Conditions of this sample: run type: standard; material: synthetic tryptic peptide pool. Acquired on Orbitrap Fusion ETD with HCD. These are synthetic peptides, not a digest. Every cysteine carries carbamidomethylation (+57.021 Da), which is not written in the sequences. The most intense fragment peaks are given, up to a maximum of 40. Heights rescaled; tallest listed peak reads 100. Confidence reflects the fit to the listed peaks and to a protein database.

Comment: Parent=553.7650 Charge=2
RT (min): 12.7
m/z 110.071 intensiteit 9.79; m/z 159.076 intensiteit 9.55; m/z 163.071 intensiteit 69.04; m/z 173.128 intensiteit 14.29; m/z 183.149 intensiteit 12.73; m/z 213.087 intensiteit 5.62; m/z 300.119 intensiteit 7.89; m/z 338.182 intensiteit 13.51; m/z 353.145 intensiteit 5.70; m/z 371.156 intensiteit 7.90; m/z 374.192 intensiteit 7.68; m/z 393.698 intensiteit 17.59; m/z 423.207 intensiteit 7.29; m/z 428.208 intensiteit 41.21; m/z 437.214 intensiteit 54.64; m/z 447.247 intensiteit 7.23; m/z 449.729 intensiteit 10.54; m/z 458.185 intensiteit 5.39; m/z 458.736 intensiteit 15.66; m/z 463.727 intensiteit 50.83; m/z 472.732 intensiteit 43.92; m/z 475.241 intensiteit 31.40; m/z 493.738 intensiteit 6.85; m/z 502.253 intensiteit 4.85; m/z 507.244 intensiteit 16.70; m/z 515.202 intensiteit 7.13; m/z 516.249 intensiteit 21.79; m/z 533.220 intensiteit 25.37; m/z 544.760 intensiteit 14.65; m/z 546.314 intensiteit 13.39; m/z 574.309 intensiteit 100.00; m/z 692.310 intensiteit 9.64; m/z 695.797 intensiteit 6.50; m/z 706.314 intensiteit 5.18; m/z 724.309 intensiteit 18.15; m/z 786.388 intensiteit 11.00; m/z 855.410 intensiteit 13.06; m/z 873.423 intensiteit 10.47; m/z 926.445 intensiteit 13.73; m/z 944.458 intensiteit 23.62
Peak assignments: 163.071 [y2 +SG], 533.220 [y6], 338.182 [b3 +SLH], 475.241 [b4 +H], 574.309 [b5 +V], 786.388 [b7 +PD], 393.698 [b7^2], 873.423 [b8 +S], 437.214 [b8^2], 944.458 [b9 +A], 472.732 [b9^2], 516.249 [b10^2 +S], 855.410 [b8-18], 428.208 [b8-18^2], 926.445 [b9-18], 463.727 [b9-18^2], 507.244 [b10-18^2], 173.128 [a2], 447.247 [a4], 546.314 [a5], 544.760 [prec-18^2], 159.076 [SA internal], 213.087 [PD internal], 300.119 [PDS internal], 371.156 [PDSA internal], 374.192 [HHV internal], 458.185 [PDSAS internal], 110.071 [H immonium]
Suggested sequence: SLHHVPDSASG (confident)
Mods: none; Molecular formula: C46H71N15O17; Monoisotopic mass: 1105.5152 Da; Mass error: +0.2 ppm; Matched intensity: 86%; Bond coverage: 7 of 10; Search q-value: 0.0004; Precursor neutral mass: 1105.515 Da